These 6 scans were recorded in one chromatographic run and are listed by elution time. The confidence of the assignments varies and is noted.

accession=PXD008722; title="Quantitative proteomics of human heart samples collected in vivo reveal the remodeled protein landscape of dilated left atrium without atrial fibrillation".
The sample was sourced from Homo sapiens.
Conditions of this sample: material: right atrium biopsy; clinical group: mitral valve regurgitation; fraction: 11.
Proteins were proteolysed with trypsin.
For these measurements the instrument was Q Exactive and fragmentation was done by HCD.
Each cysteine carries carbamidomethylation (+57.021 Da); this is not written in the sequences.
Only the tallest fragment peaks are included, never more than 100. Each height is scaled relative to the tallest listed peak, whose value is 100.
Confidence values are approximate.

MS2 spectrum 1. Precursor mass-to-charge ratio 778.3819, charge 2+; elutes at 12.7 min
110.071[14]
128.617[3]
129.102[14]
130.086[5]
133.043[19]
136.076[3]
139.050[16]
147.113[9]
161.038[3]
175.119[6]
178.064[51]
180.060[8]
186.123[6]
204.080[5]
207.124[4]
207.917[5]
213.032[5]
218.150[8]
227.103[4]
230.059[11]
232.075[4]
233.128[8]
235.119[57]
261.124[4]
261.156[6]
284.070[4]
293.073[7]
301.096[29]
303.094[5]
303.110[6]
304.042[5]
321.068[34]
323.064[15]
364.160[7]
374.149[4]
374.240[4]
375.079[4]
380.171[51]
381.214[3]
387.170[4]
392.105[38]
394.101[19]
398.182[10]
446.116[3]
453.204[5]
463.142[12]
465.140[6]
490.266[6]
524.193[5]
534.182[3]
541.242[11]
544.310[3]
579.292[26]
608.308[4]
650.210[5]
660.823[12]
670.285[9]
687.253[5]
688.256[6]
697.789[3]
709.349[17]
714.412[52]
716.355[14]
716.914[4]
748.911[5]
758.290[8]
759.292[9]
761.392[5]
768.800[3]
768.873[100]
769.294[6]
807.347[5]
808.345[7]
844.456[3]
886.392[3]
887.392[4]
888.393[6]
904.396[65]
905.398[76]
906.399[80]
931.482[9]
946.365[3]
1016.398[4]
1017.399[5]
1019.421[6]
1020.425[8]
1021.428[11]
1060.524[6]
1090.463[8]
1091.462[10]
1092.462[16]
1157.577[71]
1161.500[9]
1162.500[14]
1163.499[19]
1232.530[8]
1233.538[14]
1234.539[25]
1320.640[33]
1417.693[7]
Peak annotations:
768.873,prec-H2O++
1157.577,y10
235.119,b2
380.171,b3-H2O
1320.640,y11
579.292,y10++
709.349,y12++
716.355,y6
110.071,imm H
660.823,y11++
398.182,b3
931.482,y8
1417.693,y12
175.119,y1
490.266,y4
1060.524,y9
207.124,a2
844.456,y7
136.076,imm Y
Hits:
* HPYPESKPEEVSR at M+1 | 99%
Theoretical neutral mass: 1553.7474 Da
Explained intensity: 32%
Protein's organism: Homo sapiens
Neutral mass: 1554.749 Da (M+1 peak)

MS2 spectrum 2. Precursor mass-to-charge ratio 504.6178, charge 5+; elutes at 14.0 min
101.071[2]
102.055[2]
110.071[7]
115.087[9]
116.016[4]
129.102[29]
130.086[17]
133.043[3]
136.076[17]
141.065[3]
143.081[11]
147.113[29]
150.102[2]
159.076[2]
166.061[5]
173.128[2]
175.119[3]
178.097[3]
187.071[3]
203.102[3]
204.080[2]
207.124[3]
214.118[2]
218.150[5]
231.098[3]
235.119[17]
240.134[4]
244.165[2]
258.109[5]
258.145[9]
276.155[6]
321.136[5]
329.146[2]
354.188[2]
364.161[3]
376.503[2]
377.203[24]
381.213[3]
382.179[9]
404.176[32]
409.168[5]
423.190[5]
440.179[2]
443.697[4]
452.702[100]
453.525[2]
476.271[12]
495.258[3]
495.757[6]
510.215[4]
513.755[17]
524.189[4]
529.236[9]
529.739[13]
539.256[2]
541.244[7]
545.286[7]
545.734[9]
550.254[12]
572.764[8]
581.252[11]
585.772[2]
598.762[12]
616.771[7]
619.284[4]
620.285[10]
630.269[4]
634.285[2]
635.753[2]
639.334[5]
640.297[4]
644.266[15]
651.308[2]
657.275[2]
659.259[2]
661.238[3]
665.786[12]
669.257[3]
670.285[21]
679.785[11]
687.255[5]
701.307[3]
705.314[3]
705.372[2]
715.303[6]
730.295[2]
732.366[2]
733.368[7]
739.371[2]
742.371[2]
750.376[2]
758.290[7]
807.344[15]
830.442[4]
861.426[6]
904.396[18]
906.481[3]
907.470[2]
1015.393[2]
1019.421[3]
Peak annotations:
452.702,y7++
404.176,y6++
147.113,y1
129.102,y1-H2O
670.285,y5
904.396,y7
130.086,y1-NH3
235.119,internal-PH
136.076,imm Y
807.344,y6
143.081,internal-AA
581.252,y10++
115.087,internal-AA-CO
258.145,internal-EK
545.734,y9++
110.071,imm H
616.771,y11++
758.290,internal-PHECYA
541.244,y4
258.109,internal-AAD
687.255,internal-PHECY
218.150,y2
240.134,internal-EK-H2O
524.189,internal-PHEC
443.697,y7-H2O++
630.269,prec++++
510.215,y8++
207.124,internal-PH-CO
203.102,internal-TT
1019.421,y8
187.071,internal-AD
133.043,imm C(cam)
364.161,y9+++
231.098,internal-ET
381.213,y3
329.146,internal-AAAD
159.076,internal-AD-CO
214.118,internal-AAA
102.055,imm E
Hits:
* TYETTLEKCCAAADPHECYAK at M+1 | 99%
Theoretical neutral mass: 2517.0610 Da
Explained intensity: 58%
Protein's organism: Homo sapiens
Neutral mass: 2518.053 Da (M+1 peak)

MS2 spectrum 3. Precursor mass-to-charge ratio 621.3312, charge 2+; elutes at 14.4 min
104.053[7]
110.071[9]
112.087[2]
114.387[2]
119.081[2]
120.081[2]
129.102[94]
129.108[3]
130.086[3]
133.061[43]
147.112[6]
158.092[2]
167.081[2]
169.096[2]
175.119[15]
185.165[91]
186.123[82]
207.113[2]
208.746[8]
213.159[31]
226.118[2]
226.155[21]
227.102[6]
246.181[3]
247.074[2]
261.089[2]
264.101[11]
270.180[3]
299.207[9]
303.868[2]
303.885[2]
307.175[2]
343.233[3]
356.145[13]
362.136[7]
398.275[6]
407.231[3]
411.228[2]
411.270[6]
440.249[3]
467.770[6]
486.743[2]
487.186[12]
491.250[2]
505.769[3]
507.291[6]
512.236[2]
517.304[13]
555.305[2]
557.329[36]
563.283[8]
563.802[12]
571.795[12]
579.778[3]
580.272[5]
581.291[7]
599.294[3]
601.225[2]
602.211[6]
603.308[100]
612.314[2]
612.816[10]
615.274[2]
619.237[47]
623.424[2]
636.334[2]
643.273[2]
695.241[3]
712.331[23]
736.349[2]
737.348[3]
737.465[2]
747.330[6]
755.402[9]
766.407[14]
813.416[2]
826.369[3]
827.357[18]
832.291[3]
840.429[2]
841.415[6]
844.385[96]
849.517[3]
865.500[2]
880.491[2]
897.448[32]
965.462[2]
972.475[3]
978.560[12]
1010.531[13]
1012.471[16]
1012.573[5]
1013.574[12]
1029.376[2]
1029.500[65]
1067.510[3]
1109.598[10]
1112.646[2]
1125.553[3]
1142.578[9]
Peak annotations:
844.385,y7
185.165,a2
186.123,internal-GK
1029.500,y9
619.237,y5
133.061,y1
213.159,b2
712.331,internal-PKPEEM
226.155,internal-KP
827.357,y7-NH3
1012.471,y9-NH3
356.145,internal-PEE
978.560,b9
487.186,internal-PEEM
571.795,y10++
264.101,y2
1109.598,b10
612.816,prec-NH3++
299.207,internal-LGK
1142.578,y10
563.283,y10-NH3++
104.053,imm M
581.291,internal-PKPEE
227.102,internal-PE
747.330,y6
398.275,b4
602.211,y5-NH3
411.270,internal-GKPK
270.180,b3
826.369,y7-H2O
972.475,y8
849.517,b8
1125.553,y10-NH3
555.305,b10++
623.424,b6
486.743,y8++
601.225,y5-H2O
261.089,internal-EM
247.074,y2-NH3
Hits:
* VLGKPKPEEMN | 99%
Theoretical neutral mass: 1240.6486 Da
Explained intensity: 58%
Protein's organism: Homo sapiens
Neutral mass: 1240.648 Da
Peptide ends: one end was not made by the enzyme

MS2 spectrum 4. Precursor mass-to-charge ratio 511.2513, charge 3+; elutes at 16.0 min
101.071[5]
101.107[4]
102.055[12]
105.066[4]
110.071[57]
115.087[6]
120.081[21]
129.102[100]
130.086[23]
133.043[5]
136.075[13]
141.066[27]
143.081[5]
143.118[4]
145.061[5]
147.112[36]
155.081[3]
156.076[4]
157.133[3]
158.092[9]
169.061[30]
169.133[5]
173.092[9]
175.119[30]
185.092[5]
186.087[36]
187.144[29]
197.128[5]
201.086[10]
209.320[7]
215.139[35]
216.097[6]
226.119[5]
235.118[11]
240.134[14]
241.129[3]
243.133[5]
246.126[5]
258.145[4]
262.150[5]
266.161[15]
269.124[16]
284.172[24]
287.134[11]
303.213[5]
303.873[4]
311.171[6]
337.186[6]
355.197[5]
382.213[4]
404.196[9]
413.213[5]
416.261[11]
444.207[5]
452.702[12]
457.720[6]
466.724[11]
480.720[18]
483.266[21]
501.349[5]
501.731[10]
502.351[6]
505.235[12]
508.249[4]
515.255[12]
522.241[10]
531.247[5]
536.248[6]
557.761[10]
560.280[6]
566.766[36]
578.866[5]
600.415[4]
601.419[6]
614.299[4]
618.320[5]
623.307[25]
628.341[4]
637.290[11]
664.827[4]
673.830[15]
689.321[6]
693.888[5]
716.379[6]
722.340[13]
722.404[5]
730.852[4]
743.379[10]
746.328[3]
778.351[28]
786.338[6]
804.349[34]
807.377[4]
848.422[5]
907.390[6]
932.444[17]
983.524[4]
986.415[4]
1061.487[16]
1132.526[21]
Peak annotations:
129.102,y1-H2O
110.071,imm H
147.112,y1
566.766,y9++
186.087,b2
215.139,internal-TL
804.349,y6
169.061,b2-NH3
187.144,internal-TL-CO
623.307,y10++
284.172,y2
130.086,y1-NH3
120.081,imm F
1132.526,y9
932.444,y7
269.124,b3-H2O
1061.487,y8
266.161,y2-H2O
673.830,y11++
240.134,internal-EK-H2O
722.340,y12-NH3++
102.055,imm E
287.134,b3
466.724,y7++
557.761,y9-H2O++
522.241,y8-H2O++
201.086,internal-AE
173.092,internal-AE-CO
158.092,a2
457.720,y7-H2O++
786.338,y6-H2O
560.280,y4
689.321,y5
216.097,internal-NT
413.213,y3
531.247,y8++
197.128,internal-TL-H2O
444.207,internal-AEKD
664.827,y11-H2O++
258.145,internal-EK
614.299,y10-H2O++
730.852,y12++
101.107,imm K
Hits:
* ANTLAEKDEFEHK | 99%
Theoretical neutral mass: 1530.7314 Da
Explained intensity: 64%
Protein's organism: Homo sapiens
Neutral mass: 1530.732 Da
Peptide ends: one end was not made by the enzyme

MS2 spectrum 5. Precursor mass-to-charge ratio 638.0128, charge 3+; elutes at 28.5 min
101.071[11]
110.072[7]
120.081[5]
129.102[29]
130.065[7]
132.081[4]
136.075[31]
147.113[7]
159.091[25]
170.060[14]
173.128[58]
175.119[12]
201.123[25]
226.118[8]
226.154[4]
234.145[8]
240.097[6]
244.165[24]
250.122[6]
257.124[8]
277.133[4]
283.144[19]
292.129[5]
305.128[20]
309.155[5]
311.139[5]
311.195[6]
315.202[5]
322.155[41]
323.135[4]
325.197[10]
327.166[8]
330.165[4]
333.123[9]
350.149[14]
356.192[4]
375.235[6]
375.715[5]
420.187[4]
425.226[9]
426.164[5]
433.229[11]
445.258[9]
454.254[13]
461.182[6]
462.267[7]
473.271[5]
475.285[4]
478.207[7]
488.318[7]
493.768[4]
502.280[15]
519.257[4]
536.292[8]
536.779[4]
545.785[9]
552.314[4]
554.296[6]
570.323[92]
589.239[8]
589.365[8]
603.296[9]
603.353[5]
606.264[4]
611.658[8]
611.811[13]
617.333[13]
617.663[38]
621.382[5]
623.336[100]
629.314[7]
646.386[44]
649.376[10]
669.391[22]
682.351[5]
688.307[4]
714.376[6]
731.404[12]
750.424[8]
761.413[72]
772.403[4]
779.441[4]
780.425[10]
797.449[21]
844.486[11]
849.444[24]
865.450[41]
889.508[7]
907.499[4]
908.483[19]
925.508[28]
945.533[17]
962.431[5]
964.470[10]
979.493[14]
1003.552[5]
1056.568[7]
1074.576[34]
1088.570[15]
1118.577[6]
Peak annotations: none made
Hits: unassigned
Neutral mass: 1911.017 Da

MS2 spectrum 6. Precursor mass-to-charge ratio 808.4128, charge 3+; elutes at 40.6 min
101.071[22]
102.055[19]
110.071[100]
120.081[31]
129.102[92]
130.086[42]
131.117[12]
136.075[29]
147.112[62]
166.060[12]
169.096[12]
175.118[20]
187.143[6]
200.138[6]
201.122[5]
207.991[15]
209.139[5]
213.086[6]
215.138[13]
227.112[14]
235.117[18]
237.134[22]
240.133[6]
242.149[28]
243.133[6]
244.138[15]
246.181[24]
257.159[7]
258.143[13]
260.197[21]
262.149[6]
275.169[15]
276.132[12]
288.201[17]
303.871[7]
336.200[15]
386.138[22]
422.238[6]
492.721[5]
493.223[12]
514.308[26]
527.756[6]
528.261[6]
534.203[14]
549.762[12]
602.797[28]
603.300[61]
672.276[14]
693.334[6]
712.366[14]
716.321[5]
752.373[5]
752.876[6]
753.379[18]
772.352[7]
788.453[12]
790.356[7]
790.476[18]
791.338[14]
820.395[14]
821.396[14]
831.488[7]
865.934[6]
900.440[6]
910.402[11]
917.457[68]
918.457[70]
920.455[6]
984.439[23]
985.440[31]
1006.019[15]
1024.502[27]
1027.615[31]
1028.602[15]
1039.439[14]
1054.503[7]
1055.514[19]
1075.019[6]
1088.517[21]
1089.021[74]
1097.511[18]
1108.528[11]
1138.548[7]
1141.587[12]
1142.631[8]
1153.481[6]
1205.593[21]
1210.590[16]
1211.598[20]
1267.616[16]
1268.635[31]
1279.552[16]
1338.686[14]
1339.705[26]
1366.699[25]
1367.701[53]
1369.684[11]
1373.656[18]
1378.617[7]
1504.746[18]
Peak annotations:
110.071,imm H
129.102,y1-H2O
147.112,y1
130.086,y1-NH3
1027.615,y9
1024.502,b19++
514.308,y9++
101.071,imm Q
260.197,y2
102.055,imm E
1039.439,b10
215.138,a2
1142.631,y10
831.488,y7
1138.548,b21++
243.133,b2
Hits:
* LEPHASMESGLQDPVNTKLDLK at M+1 | 75%
* anything else | 25%
Neutral mass: 2422.217 Da (M+1 peak)